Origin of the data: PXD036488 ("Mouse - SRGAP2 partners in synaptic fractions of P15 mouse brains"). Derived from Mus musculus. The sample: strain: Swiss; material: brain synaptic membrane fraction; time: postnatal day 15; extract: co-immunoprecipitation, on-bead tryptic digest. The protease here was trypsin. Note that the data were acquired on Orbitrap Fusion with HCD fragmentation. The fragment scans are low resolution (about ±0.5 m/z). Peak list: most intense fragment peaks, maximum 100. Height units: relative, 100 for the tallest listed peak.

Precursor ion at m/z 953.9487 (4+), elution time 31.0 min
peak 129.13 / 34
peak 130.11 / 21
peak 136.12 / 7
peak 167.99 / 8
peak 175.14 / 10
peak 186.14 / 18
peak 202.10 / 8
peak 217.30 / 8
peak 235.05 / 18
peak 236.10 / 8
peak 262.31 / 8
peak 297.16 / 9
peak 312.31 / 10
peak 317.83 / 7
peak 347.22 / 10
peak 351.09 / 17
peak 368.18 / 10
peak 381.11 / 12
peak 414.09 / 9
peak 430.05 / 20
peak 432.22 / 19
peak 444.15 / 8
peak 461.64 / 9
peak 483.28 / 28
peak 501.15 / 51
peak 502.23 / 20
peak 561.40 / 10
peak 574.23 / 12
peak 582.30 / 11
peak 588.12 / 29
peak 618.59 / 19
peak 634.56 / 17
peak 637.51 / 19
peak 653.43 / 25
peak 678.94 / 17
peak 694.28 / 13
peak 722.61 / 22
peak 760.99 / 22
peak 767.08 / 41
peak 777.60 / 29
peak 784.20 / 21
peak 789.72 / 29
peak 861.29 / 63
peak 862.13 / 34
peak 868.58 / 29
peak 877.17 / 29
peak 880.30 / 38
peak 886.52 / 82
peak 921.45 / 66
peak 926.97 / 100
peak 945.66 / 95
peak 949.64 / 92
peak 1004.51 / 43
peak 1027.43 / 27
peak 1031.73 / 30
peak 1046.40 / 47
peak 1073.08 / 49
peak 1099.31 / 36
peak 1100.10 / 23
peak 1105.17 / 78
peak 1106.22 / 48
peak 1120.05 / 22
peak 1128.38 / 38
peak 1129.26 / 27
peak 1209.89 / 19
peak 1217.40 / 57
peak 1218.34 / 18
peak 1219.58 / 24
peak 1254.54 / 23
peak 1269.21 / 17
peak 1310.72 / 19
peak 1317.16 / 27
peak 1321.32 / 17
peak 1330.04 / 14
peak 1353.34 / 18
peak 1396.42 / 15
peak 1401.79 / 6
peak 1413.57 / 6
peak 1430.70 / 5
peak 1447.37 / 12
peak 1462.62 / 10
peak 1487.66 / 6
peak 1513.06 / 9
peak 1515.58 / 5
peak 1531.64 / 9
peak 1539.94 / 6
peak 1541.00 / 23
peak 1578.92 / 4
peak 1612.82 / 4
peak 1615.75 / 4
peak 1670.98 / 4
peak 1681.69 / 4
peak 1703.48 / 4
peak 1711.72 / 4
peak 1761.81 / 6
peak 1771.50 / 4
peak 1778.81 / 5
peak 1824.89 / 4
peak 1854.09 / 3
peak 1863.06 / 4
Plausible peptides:
  DEGKAPHWTSASLTEAAAHPHSPEMKDQGGAGEGLSR	99%
Modifications: none
Formula: C160H246N50O57S
Monoisotopic mass: 3811.7609 Da
Precursor mass error: +1.3 ppm
Intensity explained: 39%
Bonds covered: 19 of 36
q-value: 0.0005
Source protein: Microtubule-associated protein 2 (Map2, P20357)
Protein's organism: Mus musculus
Neutral mass: 3811.766 Da
Order taken from the database: D1-K4, P6-H7, S10-A11, T14-A16, A18-H19, P20-S22, P23-E24, D27-G32, G34-L35
Peaks accounted for: 175.14 [y1]; 262.31 [y2]; 368.18 [b7^2]; 430.05 [b4]; 432.22 [y4]; 461.64 [b8^2]; 483.28 [b5-H2O]; 501.15 [b5]; 502.23 [b5 13C]; 561.40 [y5]; 618.59 [y18^3 or y6]; 634.56 [b12^2]; 653.43 [y13^2]; 877.17 [b17^2]; 880.30 [b25^3]; 921.45 [b8]; 926.97 [y18^2]; 949.64 [parent-H2O^4]; 1004.51 [b28^3 or b9-H2O]; 1046.40 [y11]; 1105.17 [y32^3]; 1217.40 [y24^2]; 1254.54 [b24^2]; 1317.16 [y26^2]; 1396.42 [y28^2]; 1531.64 [y15]; 1539.94 [y30^2]; 1681.69 [b16]